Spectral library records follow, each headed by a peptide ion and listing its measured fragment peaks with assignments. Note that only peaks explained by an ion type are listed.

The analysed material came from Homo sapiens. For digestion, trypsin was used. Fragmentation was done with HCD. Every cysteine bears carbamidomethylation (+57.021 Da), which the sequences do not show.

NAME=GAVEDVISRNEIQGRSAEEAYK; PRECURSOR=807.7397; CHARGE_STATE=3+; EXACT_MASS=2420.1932
| Peak m/z | INTENSITY | Ion |
| :-: | :-: | :-: |
| 101.071 | 9 | a2 |
| 129.066 | 9 | b2 |
| 129.102 | 51 | y1-H2O |
| 130.086 | 40 | y1-NH3 |
| 136.076 | 69 | Imm-Y |
| 147.113 | 77 | y1 |
| 228.134 | 21 | b3 |
| 229.119 | 6 | internal VE |
| 292.165 | 9 | y2-H2O |
| 310.176 | 41 | y2 |
| 344.146 | 6 | internal VED |
| 357.176 | 6 | b4 |
| 381.214 | 28 | y3 |
| 472.203 | 7 | b5 |
| 510.256 | 15 | y4 |
| 571.272 | 7 | b6 |
| 626.319 | 22 | y11(2+) |
| 765.055 | 17 | y20(3+) |
| 788.726 | 8 | y21(3+) |
| 801.735 | 25 | prec-H2O(3+) |
| 856.432 | 4 | b16(2+) |
| 860.921 | 10 | y15-NH3(2+) |
| 869.432 | 6 | y15(2+) |
| 917.453 | 7 | y16-NH3(2+) |
| 917.953 | 9 | y16-NH3(2+)+i |
| 925.971 | 11 | y16(2+) |
| 956.478 | 33 | b18(2+) |
| 975.508 | 14 | y17(2+) |
| 992.475 | 5 | y9-H2O |
| 1021.003 | 61 | b19(2+) |
| 1024.506 | 10 | b10-NH3 |
| 1033.021 | 18 | y18(2+) |
| 1048.015 | 4 | b20-NH3(2+) |
| 1056.520 | 100 | b20(2+) |
| 1088.537 | 5 | y19-H2O(2+) |
| 1089.024 | 12 | y19-NH3(2+) |
| 1097.542 | 27 | y19(2+) |
| 1138.051 | 70 | b21(2+) |
| 1147.066 | 18 | y20(2+) |
| 1170.585 | 11 | b11 |
//
Reliability: very high, 99%

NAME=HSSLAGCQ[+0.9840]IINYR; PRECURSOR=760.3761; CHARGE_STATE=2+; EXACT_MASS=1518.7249
| Peak m/z | INTENSITY | Ion |
| :-: | :-: | :-: |
| 110.072 | 100 | Imm-H |
| 133.044 | 8 | Imm-C(cam) |
| 136.077 | 14 | Imm-Y |
| 175.120 | 19 | y1 |
| 197.105 | 9 | a2 |
| 201.125 | 7 | internal SL |
| 207.089 | 12 | b2-H2O |
| 225.100 | 65 | b2 |
| 294.122 | 9 | b3-H2O |
| 312.132 | 6 | b3 |
| 338.186 | 5 | y2 |
| 397.220 | 5 | a4 |
| 407.208 | 8 | b4-H2O |
| 425.217 | 7 | b4 |
| 452.228 | 9 | y3 |
| 478.244 | 6 | b5-H2O |
| 496.253 | 11 | b5 |
| 548.288 | 5 | y4-NH3 |
| 565.316 | 9 | y4 |
| 751.370 | 44 | prec-H2O(2+) |
| 967.473 | 5 | y7 |
| 1024.495 | 29 | y8 |
| 1095.534 | 23 | y9 |
| 1208.625 | 11 | y10 |
| 1277.634 | 5 | y11-H2O |
| 1295.647 | 28 | y11 |
| 1382.682 | 21 | y12 |
//
Reliability: very high, 99%